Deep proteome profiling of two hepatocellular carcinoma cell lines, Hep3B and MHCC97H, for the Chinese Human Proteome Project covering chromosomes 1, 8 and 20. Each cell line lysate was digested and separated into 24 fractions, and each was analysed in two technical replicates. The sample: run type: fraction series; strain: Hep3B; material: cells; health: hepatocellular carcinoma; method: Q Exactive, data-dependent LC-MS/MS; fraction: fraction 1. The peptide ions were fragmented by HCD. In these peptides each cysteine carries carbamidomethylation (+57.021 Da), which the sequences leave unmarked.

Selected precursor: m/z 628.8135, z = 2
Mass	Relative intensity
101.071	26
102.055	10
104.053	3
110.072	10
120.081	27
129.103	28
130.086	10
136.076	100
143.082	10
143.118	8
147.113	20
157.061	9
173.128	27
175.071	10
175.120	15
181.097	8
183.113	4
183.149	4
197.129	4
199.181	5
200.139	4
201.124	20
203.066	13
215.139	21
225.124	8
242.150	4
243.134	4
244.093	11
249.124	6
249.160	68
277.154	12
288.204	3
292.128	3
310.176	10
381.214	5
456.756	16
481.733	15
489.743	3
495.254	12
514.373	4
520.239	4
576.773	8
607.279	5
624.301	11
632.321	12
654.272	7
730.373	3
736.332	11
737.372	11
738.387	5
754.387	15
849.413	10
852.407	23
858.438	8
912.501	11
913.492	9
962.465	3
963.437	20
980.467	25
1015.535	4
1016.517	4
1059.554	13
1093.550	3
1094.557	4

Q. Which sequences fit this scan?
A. YLQDIENAYK [99%]

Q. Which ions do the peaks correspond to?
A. y1 +K = 147.113, y2 +Y = 310.176, y3 +A = 381.214, y4 +N = 495.254, y5 +E = 624.301, y6 +I = 737.372, y7 +D = 852.407, y8 +Q = 980.467, y9 +L = 1093.550, b2 +YL = 277.154, b4 +QD = 520.239, y1-18 = 129.103, y1-17 = 130.086, y5-17 = 607.279, y8-18 = 962.465, y8-17 = 963.437, y8-18^2 = 481.733, a2 = 249.160, int IE-28 = 215.139, int IE-18 = 225.124, int LQ = 242.150, int IE = 243.134, int QD = 244.093, Imm-Q = 101.071, Imm-E = 102.055, Imm-Y = 136.076, y9 isotope = 1094.557

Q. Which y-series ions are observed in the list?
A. y1, y2, y3, y4, y5, y6, y7, y8 and y9.

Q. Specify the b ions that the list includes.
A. b2 and b4.

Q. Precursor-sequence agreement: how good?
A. The calculated value is m/z 628.8115, and the resulting error is +3.2 ppm.

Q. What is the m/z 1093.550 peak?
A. That peak, m/z 1093.550, is y9: the last 9 residues (LQDIENAYK), charge 1+.